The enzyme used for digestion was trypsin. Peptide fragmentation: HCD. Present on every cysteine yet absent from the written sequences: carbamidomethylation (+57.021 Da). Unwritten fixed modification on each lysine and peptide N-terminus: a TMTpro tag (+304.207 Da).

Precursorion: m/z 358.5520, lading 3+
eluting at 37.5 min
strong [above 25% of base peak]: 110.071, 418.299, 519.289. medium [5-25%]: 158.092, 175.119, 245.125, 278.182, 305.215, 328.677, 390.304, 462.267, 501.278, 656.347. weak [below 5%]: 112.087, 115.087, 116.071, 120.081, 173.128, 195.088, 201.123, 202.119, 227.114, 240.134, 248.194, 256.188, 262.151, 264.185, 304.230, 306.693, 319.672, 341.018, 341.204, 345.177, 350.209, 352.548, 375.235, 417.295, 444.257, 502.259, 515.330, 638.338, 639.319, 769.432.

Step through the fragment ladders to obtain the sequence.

Precursor m/z 358.5520 at 3+ works out to 1072.634 Da neutral mass.

y series, reading in from the C-terminus, initial value water plus a proton (19.018):
y1 175.119: +156.101 = R
y2 262.151: +87.032 = S
y3 375.235: +113.084 = L/I
y4 462.267: +87.032 = S
y5 519.289: +57.022 = G
y6 656.347: +137.058 = H
Remainder from the last y ion to MH+: 417.29 = L/I with the terminal +304.21

Peptide matched to the spectrum: LHGSLSR, computed mass 1072.631 Da. The ladders do not distinguish L from I.

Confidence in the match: firm
Fragment matches:
m/z 110.071: immonium H
m/z 112.087: immonium R-NH3
m/z 158.092: y1-NH3
m/z 173.128: internal SL-CO
m/z 175.119: y1
m/z 195.088: internal HG
m/z 201.123: internal SL
m/z 245.125: y2-NH3
m/z 262.151: y2
m/z 278.182: b2++
m/z 305.215: intact tag
m/z 306.693: b3++
m/z 319.672: y6-H2O++
m/z 328.677: y6++
m/z 341.204: b4-H2O++
m/z 345.177: internal GSLS
m/z 350.209: b4++
m/z 352.548: parent-H2O+++
m/z 375.235: y3
m/z 390.304: a1
m/z 418.299: b1
m/z 444.257: y4-H2O
m/z 462.267: y4
m/z 501.278: y5-H2O
m/z 502.259: y5-NH3
m/z 519.289: y5
m/z 638.338: y6-H2O
m/z 639.319: y6-NH3
m/z 656.347: y6